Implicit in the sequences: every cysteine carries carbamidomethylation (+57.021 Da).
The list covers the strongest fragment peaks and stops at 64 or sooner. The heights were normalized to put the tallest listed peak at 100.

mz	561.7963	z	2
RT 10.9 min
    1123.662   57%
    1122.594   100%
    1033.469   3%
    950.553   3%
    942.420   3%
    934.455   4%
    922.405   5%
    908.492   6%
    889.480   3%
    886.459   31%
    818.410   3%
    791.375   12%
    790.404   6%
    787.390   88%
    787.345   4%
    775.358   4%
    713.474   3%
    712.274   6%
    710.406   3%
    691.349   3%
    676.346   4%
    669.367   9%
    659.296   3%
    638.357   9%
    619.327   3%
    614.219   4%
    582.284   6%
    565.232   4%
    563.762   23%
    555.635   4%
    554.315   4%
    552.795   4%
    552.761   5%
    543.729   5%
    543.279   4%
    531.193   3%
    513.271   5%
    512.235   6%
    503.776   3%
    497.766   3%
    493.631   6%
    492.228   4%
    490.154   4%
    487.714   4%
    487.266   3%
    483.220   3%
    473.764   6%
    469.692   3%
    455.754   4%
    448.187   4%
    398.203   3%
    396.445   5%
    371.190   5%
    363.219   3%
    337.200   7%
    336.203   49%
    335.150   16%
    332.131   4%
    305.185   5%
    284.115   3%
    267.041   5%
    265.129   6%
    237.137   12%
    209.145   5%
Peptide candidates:
1. VHVPEGAQTGK [90%]
PTMs: none
Monoisotopic mass: 1121.5829 Da
Protein: Chaperone protein DnaJ (dnaJ, P22305)
Residues: 303-313
Residues the ladder does not order: V1-H2, P4-G6, A7-Q8, T9-K11
Ion assignments:
m/z 305.185: y3+
m/z 787.390: y8+
m/z 886.459: y9+
m/z 237.137: b2+
m/z 336.203: b3+
m/z 619.327: b6+
m/z 818.410: b8+
m/z 543.279: y6-H2O+
m/z 552.795: precursor-H2O++
m/z 1122.594: precursor+
m/z 483.220: internal-PEGAQ

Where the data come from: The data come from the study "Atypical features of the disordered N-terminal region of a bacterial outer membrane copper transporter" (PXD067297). Sample source (organism): Caulobacter vibrioides NA1000. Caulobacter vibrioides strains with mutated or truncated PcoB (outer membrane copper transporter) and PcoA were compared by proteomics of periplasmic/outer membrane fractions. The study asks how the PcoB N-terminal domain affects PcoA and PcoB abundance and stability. Sample details: strain: NA1000; medium: PYE. Digested with trypsin. Run on timsTOF Pro.